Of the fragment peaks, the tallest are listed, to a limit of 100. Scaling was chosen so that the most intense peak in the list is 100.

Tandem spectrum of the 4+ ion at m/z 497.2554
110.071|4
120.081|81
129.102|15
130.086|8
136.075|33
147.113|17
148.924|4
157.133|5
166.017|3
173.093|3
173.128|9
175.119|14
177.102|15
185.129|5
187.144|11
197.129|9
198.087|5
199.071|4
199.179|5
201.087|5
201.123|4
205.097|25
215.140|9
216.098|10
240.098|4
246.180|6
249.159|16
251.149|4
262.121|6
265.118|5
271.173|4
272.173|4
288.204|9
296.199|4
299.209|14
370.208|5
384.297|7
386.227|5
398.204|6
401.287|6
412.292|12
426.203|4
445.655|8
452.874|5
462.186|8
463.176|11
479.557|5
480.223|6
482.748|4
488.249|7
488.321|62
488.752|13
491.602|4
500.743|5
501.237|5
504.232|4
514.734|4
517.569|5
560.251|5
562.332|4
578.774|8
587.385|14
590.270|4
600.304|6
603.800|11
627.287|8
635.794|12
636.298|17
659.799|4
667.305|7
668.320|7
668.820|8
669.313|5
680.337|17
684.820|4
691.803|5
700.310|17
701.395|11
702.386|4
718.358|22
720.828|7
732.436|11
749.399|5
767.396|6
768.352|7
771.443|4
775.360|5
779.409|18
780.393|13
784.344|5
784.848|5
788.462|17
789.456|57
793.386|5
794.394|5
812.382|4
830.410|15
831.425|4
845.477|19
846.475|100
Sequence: C[Carbamidomethyl]RGKEHM[Oxidation]IQNEVSILR - almost certain, 99%
Modified residues: carbamidomethylation on C1 and oxidation on M7
Calculated mass: 1984.9935 Da
Error: -0.5 ppm
Bonds covered: 9 of 15
From protein: Serine/threonine-protein kinase DCLK1 (DCLK1, O15075)
Organism: Homo sapiens
Precursor neutral mass: 1984.992 Da
Matched peaks:
110.07 Imm-H
175.12 y1
271.17 y2-NH3
288.20 y2
401.29 y3
488.32 y4
514.73 b8 2+
578.77 b9 2+
587.39 y5
627.29 b10-NH3 2+
635.79 b10 2+
636.30 b10 2+ M+1
691.80 b11-NH3 2+
700.31 b11 2+
768.35 b6
784.34 b13-H2O 2+
784.85 b13-NH3 2+

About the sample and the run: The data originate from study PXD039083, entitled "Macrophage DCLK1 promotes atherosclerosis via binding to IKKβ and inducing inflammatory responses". Sample origin: Homo sapiens. Recorded for this sample: strain: HEK293T; material: cell lysate immunoprecipitate; genotype: Flag-DCLK1 overexpression; extract: co-immunoprecipitation. Proteolysis: trypsin. Instrument = Q Exactive Plus; fragmentation = HCD.